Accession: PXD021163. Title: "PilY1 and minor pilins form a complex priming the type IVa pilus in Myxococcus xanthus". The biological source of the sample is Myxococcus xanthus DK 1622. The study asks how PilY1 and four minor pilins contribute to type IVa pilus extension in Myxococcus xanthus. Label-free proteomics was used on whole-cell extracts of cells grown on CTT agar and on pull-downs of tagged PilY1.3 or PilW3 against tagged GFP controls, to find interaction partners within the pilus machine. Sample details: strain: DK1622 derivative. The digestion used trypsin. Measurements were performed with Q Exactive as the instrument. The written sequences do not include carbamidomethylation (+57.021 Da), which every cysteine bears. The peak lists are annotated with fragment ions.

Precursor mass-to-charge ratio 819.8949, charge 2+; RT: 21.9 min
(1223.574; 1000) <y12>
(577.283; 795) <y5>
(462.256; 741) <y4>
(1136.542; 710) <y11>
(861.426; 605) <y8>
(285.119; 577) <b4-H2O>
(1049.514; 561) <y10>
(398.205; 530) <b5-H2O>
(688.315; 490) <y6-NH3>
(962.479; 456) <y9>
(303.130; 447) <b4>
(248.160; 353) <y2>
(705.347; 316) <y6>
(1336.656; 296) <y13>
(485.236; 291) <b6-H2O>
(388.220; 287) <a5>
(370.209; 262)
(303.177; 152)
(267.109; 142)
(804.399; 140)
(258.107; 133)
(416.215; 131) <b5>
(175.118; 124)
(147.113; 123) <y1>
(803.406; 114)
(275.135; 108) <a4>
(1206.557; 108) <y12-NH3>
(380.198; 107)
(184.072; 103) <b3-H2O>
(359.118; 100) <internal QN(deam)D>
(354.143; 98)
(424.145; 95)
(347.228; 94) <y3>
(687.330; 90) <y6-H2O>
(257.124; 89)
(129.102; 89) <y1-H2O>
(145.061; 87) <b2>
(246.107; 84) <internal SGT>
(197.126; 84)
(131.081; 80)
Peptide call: GSGTLSSSTGVQN(deam)DVTK
Probability: 0.99
Modified residues: deamidation on N13
Share of listed intensity explained: 86%
Backbone bonds with an ion: 13 of 16
Organism: Myxococcus xanthus
Residues whose order the peaks leave open: G1-S2, G3-T4, G10-V11